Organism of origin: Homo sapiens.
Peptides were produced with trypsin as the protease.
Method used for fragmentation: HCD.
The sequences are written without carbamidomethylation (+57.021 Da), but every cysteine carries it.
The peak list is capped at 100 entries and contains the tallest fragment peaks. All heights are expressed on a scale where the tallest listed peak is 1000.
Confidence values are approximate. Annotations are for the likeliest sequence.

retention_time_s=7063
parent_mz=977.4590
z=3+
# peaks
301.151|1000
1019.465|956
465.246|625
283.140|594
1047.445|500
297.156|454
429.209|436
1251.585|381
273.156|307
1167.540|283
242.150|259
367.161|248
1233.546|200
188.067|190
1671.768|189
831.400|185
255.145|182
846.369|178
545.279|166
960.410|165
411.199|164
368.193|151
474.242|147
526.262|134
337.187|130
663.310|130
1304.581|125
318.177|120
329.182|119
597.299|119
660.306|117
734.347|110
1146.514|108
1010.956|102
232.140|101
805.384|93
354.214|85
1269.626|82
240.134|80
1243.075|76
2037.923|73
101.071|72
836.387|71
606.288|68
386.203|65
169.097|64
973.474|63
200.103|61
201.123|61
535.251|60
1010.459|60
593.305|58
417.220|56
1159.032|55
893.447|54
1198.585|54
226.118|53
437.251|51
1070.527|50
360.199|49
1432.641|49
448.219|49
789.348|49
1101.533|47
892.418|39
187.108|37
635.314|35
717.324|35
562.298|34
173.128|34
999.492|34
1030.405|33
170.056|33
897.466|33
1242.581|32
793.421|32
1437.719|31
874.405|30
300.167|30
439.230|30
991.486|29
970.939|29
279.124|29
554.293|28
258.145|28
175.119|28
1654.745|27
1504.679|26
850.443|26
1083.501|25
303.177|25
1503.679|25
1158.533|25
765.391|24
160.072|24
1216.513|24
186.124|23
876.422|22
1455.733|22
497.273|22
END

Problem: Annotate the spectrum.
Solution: 101.071 Q immonium; 160.072 a2; 169.097 PA internal; 170.056 b2-H2O; 173.128 SL-CO internal; 175.119 y1; 187.108 SV internal; 188.067 b2; 200.103 AQ internal; 201.123 SL internal; 226.118 QP internal; 232.140 y2; 240.134 APA internal; 242.150 LQ internal; 258.145 ASV internal; 273.156 a3; 283.140 b3-H2O; 297.156 QPA internal; 301.151 b3; 303.177 y3; 329.182 SLQ internal; 337.187 PAPA internal; 360.199 y4; 367.161 PPGD internal; 368.193 APAQ internal; 386.203 QASV internal; 411.199 b4-H2O; 417.220 y5; 429.209 b4; 439.230 PAAQA internal; 465.246 PAPAQ internal; 474.242 y6; 526.262 b5; 535.251 PPGDPA internal; 545.279 y7; 562.298 PAPAQP internal; 597.299 b6; 660.306 y8; 765.391 b8; 789.348 y9; 836.387 y19(2+); 846.369 y10; 876.422 b9-NH3; 893.447 b9; 960.410 y11; 970.939 y22(2+); 973.474 b10-NH3; 1010.459 y23-H2O(2+); 1010.956 y23-NH3(2+); 1019.465 y23(2+); 1047.445 y12; 1070.527 b11-NH3; 1083.501 y24(2+); 1146.514 y13; 1158.533 y26-H2O(2+); 1159.032 y26-NH3(2+); 1167.540 y26(2+); 1216.513 y14-NH3; 1233.546 y14; 1242.581 b13-NH3; 1243.075 y28-NH3(2+); 1251.585 y28(2+); 1304.581 y15; 1432.641 y16; 1503.679 y17; 1504.679 y17 13C; 1654.745 y19-NH3; 1671.768 y19; 2037.923 y23

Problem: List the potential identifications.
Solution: (carb)-GSLQPAPAQPPGDPAAQASVSNGEDAGGGAGR
Probability correct: 0.99
Not ruled out: -